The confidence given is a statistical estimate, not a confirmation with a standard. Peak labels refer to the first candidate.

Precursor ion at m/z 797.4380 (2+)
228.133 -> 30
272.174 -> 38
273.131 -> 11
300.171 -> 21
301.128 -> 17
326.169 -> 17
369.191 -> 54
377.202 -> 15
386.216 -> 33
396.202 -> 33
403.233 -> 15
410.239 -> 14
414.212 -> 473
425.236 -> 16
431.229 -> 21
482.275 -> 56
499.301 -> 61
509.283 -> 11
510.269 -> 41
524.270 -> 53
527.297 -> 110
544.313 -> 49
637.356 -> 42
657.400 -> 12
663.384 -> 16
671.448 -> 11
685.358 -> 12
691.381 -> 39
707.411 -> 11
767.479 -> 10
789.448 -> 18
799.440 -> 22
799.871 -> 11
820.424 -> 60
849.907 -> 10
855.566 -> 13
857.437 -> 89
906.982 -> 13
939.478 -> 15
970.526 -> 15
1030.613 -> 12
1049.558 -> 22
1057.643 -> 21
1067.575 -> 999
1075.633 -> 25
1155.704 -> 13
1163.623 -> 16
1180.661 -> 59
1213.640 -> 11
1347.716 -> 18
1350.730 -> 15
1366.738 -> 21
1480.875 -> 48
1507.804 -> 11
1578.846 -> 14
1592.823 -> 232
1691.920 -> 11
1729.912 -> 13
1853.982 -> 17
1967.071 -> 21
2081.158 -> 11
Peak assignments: y3 +ETK = 377.202, y4 +F = 524.270, y5 +I = 637.356, y7 +GY = 857.437, y8 +L = 970.526, y9 +P = 1067.575, y10 +I = 1180.661, y11 +W = 1366.738, b2 +LN = 228.133, b3 +W = 414.212, b4 +I = 527.297, y9-H2O = 1049.558, y10-NH3 = 1163.623, b3-H2O = 396.202, b4-H2O = 509.283, b4-NH3 = 510.269, a3 = 386.216, a4 = 499.301, int WI-CO = 272.174, int WI = 300.171, int NW = 301.128, int PLGY = 431.229, int PLGYI = 544.313, int PLGYIF = 691.381
Proposed peptide: LNWIPLGYIFETK (very strong, 99%)
Molecular formula: C79H116N16O19
Monoisotopic mass: 1592.8603 Da
Explained intensity: 72%
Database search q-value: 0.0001
From protein: Exportin-1 (Xpo1, Q6P5F9)
Protein positions: 233-245
Residues whose order the peaks leave open: L1-N2, G7-Y8, E11-K13

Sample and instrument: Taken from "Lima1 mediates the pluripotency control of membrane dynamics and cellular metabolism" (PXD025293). Sample from Mus musculus. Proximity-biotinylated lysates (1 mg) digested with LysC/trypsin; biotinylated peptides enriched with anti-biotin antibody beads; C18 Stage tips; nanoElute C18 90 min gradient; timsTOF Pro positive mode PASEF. Conditions of this sample: treatment: proximity-dependent biotinylation of Lima1 interactors; extract: anti-biotin antibody enrichment of biotinylated peptides. The digestion used trypsin. What were the spectra measured on? timsTOF Pro. Fragment peaks have been charge-reduced to 1+ wherever their charge could be determined.